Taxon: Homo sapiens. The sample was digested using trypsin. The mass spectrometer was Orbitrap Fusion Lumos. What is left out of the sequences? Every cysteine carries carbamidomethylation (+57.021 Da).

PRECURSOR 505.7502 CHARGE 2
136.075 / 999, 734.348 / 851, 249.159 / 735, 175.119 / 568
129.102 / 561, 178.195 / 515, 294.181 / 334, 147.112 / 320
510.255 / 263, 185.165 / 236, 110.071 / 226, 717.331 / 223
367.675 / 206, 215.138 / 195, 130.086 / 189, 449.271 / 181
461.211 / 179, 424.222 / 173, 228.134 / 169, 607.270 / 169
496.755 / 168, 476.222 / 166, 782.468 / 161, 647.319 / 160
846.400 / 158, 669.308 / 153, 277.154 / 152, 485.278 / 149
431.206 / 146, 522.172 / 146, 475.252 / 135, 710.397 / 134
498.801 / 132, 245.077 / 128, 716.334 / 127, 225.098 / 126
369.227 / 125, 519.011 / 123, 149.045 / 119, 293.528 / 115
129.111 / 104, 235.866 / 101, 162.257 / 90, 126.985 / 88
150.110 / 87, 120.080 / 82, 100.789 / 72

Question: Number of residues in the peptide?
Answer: Length: 8 residues.

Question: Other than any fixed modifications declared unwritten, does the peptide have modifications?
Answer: No modification to report.

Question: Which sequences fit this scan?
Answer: YLSHSEFK
Chance of being right: 0.99

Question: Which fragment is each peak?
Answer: 136.08 -> imm(Y), 734.35 -> y6+, 249.16 -> a2+, 129.10 -> y1-H2O+, 294.18 -> y2+, 147.11 -> y1+, 510.26 -> y4+, 110.07 -> imm(H), 717.33 -> b6+, 367.68 -> y6++, 130.09 -> y1-NH3+, 424.22 -> y7++, 496.76 -> parent-H2O++, 647.32 -> y5+, 277.15 -> b2+, 716.33 -> y6-H2O+, 225.10 -> internal-SH, 120.08 -> imm(F)

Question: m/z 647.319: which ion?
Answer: You are looking at y5+ at m/z 647.319, which corresponds to the last 5 residues (HSEFK), charge 1+.

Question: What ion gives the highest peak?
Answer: m/z 136.075, ion imm(Y), the immonium ion of tyrosine.